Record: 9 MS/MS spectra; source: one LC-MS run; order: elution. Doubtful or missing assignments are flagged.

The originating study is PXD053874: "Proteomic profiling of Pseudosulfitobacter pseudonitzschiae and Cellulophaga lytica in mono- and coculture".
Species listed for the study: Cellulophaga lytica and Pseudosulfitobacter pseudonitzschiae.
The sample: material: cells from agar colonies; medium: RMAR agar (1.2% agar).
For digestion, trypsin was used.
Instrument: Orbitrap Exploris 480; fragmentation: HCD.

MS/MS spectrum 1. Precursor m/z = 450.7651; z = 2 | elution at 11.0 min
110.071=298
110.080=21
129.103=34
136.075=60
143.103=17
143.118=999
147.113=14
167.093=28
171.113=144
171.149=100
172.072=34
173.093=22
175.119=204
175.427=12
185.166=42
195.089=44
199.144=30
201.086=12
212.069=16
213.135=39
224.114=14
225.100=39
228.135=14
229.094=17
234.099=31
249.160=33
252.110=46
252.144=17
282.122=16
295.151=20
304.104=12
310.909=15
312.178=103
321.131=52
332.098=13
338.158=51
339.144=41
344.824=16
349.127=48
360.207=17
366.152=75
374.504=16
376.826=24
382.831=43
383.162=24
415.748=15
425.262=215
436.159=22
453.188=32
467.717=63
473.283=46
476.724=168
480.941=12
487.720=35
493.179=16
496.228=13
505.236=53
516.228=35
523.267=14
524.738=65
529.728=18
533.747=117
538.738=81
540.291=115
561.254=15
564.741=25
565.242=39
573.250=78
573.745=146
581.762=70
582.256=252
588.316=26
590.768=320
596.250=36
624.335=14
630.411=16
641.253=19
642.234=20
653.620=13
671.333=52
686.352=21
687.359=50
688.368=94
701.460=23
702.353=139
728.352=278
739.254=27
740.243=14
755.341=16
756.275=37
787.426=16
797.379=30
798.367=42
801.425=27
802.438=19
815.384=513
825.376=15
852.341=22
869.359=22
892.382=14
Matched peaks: no assignments
Leading candidate: unknown
Part of the spectrum fits: GLNGGHSGMDIHR (3+, m/z 450.88): b2 171.113, y1 175.119, y2 312.178, y3 425.262, y4 540.291, y5 671.333, y6 728.352, y7 815.384

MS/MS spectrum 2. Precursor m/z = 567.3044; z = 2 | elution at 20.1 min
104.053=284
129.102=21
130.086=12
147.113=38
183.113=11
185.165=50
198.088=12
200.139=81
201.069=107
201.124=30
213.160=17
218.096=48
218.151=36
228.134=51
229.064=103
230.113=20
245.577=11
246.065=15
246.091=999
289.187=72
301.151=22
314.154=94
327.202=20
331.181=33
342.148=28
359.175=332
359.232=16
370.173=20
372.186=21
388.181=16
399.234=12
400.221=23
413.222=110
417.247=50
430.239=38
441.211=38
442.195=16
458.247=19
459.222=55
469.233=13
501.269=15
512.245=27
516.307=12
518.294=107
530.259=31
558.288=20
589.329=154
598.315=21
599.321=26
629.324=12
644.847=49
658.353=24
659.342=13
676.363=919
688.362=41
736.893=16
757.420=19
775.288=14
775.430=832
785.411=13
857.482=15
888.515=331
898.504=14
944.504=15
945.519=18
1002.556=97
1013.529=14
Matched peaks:
m/z 147.113: y1 +K
m/z 589.329: y5
m/z 676.363: y6 +S
m/z 775.430: y7 +V
m/z 888.515: y8 +L
m/z 246.091: b2 +C[+71.0371]A
m/z 359.175: b3 +L
m/z 458.247: b4 +V
m/z 129.102: y1-H2O
m/z 130.086: y1-NH3
m/z 658.353: y6-H2O
m/z 659.342: y6-NH3
m/z 757.420: y7-H2O
m/z 218.096: a2
m/z 331.181: a3
m/z 183.113: int. TV-H2O
m/z 185.165: int. LV-CO
m/z 201.124: int. TV
m/z 213.160: int. LV
m/z 230.113: int. QT
m/z 301.151: int. VSN
Leading candidate: C[+71.0371]ALVSNQTVK 0.75

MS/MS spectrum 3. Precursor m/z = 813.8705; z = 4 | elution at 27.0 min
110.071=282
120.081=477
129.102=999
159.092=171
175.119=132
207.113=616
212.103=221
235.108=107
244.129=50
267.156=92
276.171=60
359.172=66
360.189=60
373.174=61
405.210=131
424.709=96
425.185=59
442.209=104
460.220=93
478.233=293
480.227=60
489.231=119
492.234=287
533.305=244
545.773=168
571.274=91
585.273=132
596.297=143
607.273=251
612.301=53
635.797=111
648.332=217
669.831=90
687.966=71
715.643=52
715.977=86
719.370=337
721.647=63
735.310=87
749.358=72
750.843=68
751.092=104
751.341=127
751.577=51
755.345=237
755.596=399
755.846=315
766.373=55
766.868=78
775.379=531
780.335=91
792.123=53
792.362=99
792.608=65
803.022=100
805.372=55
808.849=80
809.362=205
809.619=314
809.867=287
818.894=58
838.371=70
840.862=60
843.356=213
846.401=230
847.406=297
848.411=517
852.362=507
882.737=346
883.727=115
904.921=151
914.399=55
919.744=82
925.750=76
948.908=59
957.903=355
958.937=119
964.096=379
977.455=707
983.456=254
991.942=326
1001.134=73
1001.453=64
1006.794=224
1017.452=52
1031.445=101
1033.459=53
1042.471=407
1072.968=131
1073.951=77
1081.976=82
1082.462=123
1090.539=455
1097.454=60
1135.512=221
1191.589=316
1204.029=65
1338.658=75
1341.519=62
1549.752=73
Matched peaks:
m/z 175.119: y1 +R
m/z 405.210: y3 +TE
m/z 533.305: y4 +K
m/z 267.156: y4^2
m/z 648.332: y5 +D
m/z 719.370: y6 +A
m/z 360.189: y6^2
m/z 848.411: y7 +E
m/z 424.709: y7^2
m/z 977.455: y8 +E
m/z 489.231: y8^2
m/z 1090.539: y9 +L
m/z 545.773: y9^2
m/z 1191.589: y10 +T
m/z 596.297: y10^2
m/z 1338.658: y11 +F
m/z 669.831: y11^2
m/z 1549.752: y13 +PN
m/z 775.379: y13^2
m/z 818.894: y14^2 +S
m/z 847.406: y15^2 +G
m/z 904.921: y16^2 +D
m/z 991.942: y17^2 +C[+71.0371]
m/z 1042.471: y18^2 +T
m/z 1135.512: y19^2 +W
m/z 1204.029: y20^2 +H
m/z 803.022: y20^3
m/z 882.737: y23^3 +PAA
m/z 925.750: y24^3 +E
m/z 964.096: y25^3 +D
m/z 1006.794: y26^3 +K
m/z 755.345: y26^4
m/z 235.108: b2 +SF
m/z 478.233: b4 +KD
m/z 607.273: b5 +E
m/z 846.401: b8 +PAA
m/z 983.456: b9 +H
m/z 492.234: b9^2
m/z 585.273: b10^2 +W
m/z 635.797: b11^2 +T
m/z 780.335: b13^2 +C[+71.0371]D
m/z 808.849: b14^2 +G
m/z 852.362: b15^2 +S
m/z 957.903: b17^2 +PN
m/z 1031.445: b18^2 +F
m/z 687.966: b18^3
m/z 1081.976: b19^2 +T
m/z 721.647: b19^3
m/z 480.227: y8-H2O^2
m/z 766.373: y13-H2O^2
m/z 766.868: y13-NH3^2
m/z 1033.459: y18-H2O^2
m/z 460.220: b4-H2O
m/z 843.356: b15-H2O^2
m/z 948.908: b17-H2O^2
m/z 1072.968: b19-H2O^2
m/z 207.113: a2
m/z 809.362: p-H2O^4
m/z 809.619: p-NH3^4
m/z 212.103: int. PN
m/z 244.129: int. KD
m/z 276.171: int. FK
m/z 359.172: int. PNF
m/z 373.174: int. KDE
m/z 110.071: immonium H
m/z 120.081: immonium F
m/z 159.092: immonium W
m/z 755.596: y26^4 isotope
m/z 755.846: y26^4 2nd isotope
m/z 809.867: p-NH3^4 isotope
Leading candidate: SFKDEPAAHWTC[+71.0371]DGSPNFTLEEADKTER 0.90

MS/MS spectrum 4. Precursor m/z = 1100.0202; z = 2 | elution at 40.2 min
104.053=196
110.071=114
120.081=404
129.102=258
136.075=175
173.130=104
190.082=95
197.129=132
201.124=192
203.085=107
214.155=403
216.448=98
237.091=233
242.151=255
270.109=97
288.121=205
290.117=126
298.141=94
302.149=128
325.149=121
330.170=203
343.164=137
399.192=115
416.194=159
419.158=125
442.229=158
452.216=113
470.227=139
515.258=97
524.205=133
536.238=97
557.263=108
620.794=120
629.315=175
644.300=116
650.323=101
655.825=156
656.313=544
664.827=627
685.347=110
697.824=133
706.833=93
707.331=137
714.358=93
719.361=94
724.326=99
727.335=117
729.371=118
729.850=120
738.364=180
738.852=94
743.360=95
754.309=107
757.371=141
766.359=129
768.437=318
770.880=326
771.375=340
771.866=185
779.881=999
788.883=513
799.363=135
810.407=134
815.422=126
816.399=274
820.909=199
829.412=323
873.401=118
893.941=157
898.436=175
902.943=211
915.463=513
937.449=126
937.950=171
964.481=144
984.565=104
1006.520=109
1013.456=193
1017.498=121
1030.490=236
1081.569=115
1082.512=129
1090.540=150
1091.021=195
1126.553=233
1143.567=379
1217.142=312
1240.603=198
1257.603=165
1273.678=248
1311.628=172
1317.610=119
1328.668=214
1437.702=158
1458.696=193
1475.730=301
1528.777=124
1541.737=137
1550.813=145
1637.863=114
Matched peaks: no assignments
Leading candidate: unassigned

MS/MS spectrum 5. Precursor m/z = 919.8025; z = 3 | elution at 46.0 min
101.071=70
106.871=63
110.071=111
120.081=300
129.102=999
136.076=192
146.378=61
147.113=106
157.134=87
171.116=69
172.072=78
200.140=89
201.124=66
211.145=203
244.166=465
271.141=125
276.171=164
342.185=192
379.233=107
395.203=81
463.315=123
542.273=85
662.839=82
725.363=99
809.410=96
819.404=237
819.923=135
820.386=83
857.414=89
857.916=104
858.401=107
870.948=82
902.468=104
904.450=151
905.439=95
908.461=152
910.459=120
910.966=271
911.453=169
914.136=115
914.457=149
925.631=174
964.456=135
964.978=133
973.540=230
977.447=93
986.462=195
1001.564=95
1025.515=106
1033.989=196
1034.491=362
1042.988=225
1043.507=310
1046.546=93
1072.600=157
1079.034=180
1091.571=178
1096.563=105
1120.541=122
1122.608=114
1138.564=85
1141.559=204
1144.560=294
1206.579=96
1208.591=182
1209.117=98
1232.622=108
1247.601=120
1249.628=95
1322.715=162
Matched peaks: no assignments
Leading candidate: no peptide assigned

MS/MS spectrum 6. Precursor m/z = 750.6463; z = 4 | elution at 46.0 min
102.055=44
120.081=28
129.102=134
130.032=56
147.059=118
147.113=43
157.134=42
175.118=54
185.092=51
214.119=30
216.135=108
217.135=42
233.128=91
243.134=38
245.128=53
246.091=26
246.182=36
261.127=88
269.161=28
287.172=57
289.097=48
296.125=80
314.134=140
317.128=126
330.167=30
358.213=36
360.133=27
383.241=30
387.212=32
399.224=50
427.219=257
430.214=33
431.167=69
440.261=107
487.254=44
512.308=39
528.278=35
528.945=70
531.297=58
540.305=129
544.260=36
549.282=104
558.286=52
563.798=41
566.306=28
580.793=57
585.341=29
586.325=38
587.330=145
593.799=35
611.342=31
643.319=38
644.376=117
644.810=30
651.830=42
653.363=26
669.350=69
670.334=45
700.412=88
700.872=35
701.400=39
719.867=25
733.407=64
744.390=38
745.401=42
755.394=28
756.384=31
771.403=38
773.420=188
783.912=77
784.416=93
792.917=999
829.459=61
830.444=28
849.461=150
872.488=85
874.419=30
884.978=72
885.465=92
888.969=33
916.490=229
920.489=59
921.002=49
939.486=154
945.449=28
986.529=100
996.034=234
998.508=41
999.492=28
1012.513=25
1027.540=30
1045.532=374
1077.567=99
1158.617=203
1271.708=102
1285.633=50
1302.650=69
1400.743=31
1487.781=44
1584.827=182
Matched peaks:
m/z 147.113: y1 +K
m/z 246.182: y2 +V
m/z 383.241: y3 +H
m/z 440.261: y4 +G
m/z 587.330: y5 +F
m/z 700.412: y6 +L
m/z 829.459: y7 +E
m/z 916.490: y8 +S
m/z 1045.532: y9 +E
m/z 1158.617: y10 +I
m/z 1271.708: y11 +L
m/z 1400.743: y12 +E
m/z 700.872: y12^2
m/z 1487.781: y13 +S
m/z 744.390: y13^2
m/z 1584.827: y14 +P
m/z 792.917: y14^2
m/z 528.945: y14^3
m/z 849.461: y15^2 +I
m/z 884.978: y16^2 +A
m/z 920.489: y17^2 +A
m/z 216.135: b2 +SK
m/z 287.172: b3 +A
m/z 531.297: b5 +PF
m/z 644.376: b6 +I
m/z 773.420: b7 +E
m/z 387.212: b7^2
m/z 872.488: b8 +V
m/z 986.529: b9 +N
m/z 580.793: b10^2 +C[+71.0371]
m/z 1302.650: b12 +AA
m/z 651.830: b12^2
m/z 129.102: y1-H2O
m/z 783.912: y14-H2O^2
m/z 998.508: y18-H2O^2
m/z 269.161: b3-H2O
m/z 1285.633: b12-NH3
m/z 643.319: b12-NH3^2
m/z 185.092: int. PS
m/z 214.119: int. VN
m/z 217.135: int. PF-CO
m/z 243.134: int. IE
m/z 245.128: int. PF
m/z 246.091: int. C[+71.0371]A
m/z 289.097: int. NC[+71.0371]
m/z 296.125: int. PSE-H2O
m/z 314.134: int. PSE
m/z 317.128: int. C[+71.0371]AA
m/z 330.167: int. SEL
m/z 358.213: int. PFI
m/z 360.133: int. NC[+71.0371]A
m/z 427.219: int. IPSE
m/z 430.214: int. C[+71.0371]AAI
m/z 487.254: int. PFIE
m/z 540.305: int. PSELI
m/z 586.325: int. PFIEV
m/z 669.350: int. PSELIE
m/z 102.055: immonium E
m/z 120.081: immonium F
m/z 784.416: y14-H2O^2 isotope
Leading candidate: SKAPFIEVNC[+71.0371]AAIPSELIESELFGHVK 0.90

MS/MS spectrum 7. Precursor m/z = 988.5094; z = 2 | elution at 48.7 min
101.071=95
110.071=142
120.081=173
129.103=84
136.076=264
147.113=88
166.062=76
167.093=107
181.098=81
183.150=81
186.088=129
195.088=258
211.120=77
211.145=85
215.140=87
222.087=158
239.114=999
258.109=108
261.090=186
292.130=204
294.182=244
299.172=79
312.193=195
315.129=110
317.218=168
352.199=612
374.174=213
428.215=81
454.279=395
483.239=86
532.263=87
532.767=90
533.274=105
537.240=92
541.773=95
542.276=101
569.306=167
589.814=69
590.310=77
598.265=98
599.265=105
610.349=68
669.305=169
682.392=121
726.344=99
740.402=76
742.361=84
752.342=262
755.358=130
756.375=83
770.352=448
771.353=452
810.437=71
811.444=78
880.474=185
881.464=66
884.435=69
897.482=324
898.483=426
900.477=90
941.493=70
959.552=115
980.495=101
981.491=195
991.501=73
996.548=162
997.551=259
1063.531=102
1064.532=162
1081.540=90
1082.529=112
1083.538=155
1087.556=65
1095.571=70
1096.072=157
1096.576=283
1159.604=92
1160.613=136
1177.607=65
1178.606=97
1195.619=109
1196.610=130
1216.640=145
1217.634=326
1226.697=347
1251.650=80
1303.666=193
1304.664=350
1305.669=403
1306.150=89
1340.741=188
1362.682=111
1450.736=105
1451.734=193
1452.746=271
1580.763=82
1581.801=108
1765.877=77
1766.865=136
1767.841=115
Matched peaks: no assignments
Leading candidate: not identified

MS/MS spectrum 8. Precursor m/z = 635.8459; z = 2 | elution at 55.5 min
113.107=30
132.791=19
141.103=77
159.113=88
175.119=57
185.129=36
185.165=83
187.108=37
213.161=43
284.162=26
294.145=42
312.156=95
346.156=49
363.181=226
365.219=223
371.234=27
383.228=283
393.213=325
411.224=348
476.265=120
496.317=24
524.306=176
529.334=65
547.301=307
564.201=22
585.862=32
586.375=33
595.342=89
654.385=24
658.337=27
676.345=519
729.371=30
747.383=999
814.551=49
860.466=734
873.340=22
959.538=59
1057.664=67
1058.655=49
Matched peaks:
m/z 175.119: y1 +R
m/z 363.181: y3 +GM
m/z 476.265: y4 +I
m/z 547.301: y5 +A
m/z 676.345: y6 +E
m/z 747.383: y7 +A
m/z 860.466: y8 +L
m/z 959.538: y9 +V
m/z 312.156: b3 +(pyro)-QLS
m/z 411.224: b4 +V
m/z 524.306: b5 +L
m/z 595.342: b6 +A
m/z 346.156: y3-NH3
m/z 658.337: y6-H2O
m/z 729.371: y7-H2O
m/z 294.145: b3-H2O
m/z 393.213: b4-H2O
m/z 284.162: a3
m/z 383.228: a4
m/z 496.317: a5
m/z 159.113: int. SV-CO
m/z 185.129: int. LA
m/z 185.165: int. VL-CO
m/z 187.108: int. SV
m/z 213.161: int. VL
Leading candidate: (pyro)-QLSVLAEAIGMR 0.99
Calculated mass: 1269.6751 Da; Error: +1.7 ppm

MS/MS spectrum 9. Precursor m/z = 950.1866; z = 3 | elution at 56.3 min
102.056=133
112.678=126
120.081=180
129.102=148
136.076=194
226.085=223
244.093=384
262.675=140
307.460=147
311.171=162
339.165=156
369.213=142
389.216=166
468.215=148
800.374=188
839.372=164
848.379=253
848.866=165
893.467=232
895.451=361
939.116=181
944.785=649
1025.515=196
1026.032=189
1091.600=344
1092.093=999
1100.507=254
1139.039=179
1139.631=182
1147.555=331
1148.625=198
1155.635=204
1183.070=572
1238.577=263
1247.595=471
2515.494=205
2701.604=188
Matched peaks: no assignments
Leading candidate: not identified